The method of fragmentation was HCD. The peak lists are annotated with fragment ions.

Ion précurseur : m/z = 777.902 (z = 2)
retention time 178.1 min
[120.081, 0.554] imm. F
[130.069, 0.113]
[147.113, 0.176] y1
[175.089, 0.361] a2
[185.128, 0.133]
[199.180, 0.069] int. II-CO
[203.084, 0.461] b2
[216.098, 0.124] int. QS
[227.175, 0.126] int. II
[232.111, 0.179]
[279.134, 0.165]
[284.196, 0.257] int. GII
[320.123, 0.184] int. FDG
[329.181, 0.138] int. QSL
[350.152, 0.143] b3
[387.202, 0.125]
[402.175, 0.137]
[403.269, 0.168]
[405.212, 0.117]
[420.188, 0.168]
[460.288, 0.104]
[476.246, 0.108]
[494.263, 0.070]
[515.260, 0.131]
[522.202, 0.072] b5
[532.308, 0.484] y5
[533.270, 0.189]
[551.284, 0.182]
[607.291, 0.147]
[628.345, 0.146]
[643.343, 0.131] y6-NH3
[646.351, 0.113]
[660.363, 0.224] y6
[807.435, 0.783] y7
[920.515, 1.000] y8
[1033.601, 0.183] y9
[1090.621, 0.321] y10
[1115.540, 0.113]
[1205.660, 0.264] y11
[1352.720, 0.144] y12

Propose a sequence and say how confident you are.
1. MAFDGIIFQGQSLK, 0.99

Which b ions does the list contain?
b2, b3 and b5.